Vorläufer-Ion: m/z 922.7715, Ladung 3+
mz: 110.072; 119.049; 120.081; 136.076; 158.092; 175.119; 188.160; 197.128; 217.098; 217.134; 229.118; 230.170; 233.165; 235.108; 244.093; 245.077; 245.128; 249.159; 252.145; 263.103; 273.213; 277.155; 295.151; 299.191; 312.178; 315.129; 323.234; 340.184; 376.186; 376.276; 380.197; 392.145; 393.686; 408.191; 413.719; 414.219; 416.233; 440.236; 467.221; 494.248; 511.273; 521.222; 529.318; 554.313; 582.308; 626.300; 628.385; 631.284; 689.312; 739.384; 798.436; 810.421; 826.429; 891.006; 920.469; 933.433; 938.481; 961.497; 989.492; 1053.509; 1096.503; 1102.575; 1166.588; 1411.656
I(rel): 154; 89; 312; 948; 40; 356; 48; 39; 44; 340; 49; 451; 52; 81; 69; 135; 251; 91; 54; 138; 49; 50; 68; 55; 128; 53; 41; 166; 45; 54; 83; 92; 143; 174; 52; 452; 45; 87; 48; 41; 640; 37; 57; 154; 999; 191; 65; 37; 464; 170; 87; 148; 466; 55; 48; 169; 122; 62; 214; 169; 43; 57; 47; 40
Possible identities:
1. [TMT6plex]-C[Carbamidomethyl]DP[Oxidation]APFYLFDEIDQALDAQHR (55%)
2. something unlisted (45%)
Fragment assignments:
175.119,y1
312.178,y2
440.236,y3
511.273,y4
626.300,y5
739.384,y6
810.421,y7
938.481,y8
1053.509,y9
1166.588,y10
689.312,b4
933.433,b6
1096.503,b7
158.092,y1-NH3
295.151,y2-NH3
494.248,y4-NH3
920.469,y8-H2O
217.134,internal PF-CO
229.118,internal ID
235.108,internal FD-CO
244.093,internal DQ
245.077,internal DE
245.128,internal PF
249.159,internal YL-CO
263.103,internal FD
277.155,internal YL
315.129,internal DQA
376.186,internal LFD
392.145,internal FDE
408.191,internal PFY
110.072,imm. H
120.081,imm. F
136.076,imm. Y
230.170,whole tag

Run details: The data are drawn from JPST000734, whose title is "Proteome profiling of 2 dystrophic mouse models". The sample was taken from Mus musculus. Recorded for this sample: strain: C57BL/6 background; material: tibialis anterior muscle; health: mixed: healthy and Duchenne muscular dystrophy models; time: 16 weeks of age; multiplexed genotypes: wild type, mdx, mdx52 (3 mice each); fraction: IEF fraction 15. Proteins were subjected to digestion with trypsin. Fragmentation: HCD; instrument: Q Exactive.